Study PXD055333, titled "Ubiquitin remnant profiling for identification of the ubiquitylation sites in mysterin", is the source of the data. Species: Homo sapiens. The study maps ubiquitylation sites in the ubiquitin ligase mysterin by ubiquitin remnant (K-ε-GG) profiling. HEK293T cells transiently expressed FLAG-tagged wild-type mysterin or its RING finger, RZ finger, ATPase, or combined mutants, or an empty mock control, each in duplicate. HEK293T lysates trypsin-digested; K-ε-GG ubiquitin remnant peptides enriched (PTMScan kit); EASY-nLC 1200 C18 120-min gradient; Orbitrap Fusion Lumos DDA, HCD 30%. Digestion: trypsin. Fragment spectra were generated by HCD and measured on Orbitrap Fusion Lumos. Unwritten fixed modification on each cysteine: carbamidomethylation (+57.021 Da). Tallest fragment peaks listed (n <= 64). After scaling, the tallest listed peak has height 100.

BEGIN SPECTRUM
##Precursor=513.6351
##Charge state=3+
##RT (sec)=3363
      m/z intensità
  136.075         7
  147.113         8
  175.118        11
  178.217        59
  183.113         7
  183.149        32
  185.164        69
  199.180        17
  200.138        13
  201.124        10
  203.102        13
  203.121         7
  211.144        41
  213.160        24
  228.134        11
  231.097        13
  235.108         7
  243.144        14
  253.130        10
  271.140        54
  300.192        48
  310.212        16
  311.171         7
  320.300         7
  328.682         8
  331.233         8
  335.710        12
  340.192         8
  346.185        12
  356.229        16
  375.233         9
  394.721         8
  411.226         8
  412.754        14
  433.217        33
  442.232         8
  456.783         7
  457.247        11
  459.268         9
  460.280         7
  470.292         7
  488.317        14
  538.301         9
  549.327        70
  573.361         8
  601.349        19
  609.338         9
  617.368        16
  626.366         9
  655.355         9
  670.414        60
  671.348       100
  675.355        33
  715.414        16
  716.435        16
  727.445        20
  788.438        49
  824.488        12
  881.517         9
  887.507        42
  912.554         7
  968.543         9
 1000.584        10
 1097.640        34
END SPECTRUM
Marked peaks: 147.11 is y1+; 331.23 is y3+; 460.28 is y4+; 573.36 is y5+; 670.41 is y6+; 335.71 is y6++; 912.55 is y7+; 456.78 is y7++; 200.14 is y2-H2O+; 201.12 is y2-NH3+; 311.17 is b3-H2O+; 411.23 is b4-NH3+; 538.30 is b5-H2O+; 609.34 is b6-H2O+
Matches:
1. QSIVQAK[GG]PLEIAK | 90%
Modified residues: a diglycine remnant of ubiquitin on K7; Error: +0.4 ppm; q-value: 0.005; Protein's organism: Homo sapiens; Order taken from the database: Q1-A6, I11-A12